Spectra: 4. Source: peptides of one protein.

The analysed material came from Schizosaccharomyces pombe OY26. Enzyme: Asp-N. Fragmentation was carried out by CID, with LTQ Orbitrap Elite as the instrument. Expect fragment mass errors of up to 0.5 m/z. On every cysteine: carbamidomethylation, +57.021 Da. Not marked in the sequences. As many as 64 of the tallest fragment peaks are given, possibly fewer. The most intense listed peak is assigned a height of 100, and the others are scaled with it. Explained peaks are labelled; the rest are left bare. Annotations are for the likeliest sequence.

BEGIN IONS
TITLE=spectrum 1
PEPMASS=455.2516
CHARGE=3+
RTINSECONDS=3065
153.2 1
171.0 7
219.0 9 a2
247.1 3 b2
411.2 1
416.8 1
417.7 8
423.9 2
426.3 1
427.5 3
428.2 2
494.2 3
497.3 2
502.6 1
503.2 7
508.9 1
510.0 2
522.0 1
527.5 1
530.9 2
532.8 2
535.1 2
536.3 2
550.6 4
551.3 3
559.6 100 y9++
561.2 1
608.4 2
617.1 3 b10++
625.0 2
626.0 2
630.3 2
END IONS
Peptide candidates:
  DMLNPKKKYNL (0.99)

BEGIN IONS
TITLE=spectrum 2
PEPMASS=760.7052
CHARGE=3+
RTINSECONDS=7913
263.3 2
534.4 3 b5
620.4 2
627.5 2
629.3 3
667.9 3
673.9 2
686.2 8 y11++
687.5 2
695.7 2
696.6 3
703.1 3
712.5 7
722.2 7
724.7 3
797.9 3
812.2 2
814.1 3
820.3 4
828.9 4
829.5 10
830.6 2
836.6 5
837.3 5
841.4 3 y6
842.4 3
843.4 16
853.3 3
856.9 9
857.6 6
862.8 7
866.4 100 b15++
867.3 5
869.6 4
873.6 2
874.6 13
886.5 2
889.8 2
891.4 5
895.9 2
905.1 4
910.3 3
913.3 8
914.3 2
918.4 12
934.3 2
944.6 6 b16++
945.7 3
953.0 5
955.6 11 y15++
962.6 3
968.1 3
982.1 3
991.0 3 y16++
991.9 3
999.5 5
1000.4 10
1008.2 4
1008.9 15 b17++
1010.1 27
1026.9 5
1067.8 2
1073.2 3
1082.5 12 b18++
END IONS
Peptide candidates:
  DIAAYTQFPGVFEEYRQFV (0.99)

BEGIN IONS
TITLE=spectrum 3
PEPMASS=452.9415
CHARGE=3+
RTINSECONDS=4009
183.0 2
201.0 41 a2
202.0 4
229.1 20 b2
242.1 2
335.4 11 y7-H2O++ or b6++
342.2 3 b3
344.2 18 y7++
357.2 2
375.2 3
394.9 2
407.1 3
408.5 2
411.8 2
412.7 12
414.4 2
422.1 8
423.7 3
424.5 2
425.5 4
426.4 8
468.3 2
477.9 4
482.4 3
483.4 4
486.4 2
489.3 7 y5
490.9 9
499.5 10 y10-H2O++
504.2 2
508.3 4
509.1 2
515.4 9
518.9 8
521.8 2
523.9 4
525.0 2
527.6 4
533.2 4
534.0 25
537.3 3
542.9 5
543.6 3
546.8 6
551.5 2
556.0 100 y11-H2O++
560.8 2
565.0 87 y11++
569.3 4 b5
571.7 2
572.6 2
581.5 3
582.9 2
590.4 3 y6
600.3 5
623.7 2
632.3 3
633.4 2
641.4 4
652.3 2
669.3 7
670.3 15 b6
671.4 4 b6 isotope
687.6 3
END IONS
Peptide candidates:
  DIIKVTPTSKVVG (0.99)

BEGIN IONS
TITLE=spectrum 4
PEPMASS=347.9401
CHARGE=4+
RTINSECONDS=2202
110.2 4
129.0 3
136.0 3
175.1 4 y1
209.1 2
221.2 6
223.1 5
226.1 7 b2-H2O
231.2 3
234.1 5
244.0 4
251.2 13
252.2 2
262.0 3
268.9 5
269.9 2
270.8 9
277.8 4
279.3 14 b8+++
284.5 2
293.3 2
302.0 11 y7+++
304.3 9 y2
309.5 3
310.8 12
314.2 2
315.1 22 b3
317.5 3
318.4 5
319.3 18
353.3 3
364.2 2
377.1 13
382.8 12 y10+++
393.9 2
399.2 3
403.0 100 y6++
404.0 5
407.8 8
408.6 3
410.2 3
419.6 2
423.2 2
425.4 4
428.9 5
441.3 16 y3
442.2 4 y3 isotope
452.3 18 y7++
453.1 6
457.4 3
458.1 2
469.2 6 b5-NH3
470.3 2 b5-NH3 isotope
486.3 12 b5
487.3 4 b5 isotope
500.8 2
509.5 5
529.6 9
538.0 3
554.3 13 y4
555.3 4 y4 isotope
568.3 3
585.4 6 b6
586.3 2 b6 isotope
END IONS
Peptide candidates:
  DKAGNVIHLHER (0.99)

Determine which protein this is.
Pyruvate carboxylase (pyr1, Q9UUE1).

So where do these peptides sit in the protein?
DKAGNVIHLHER (250-261), DMLNPKKKYNL (716-726), DIIKVTPTSKVVG (907-919), DIAAYTQFPGVFEEYRQFV (1010-1028).

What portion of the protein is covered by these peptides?
5% (55 of 1185 residues).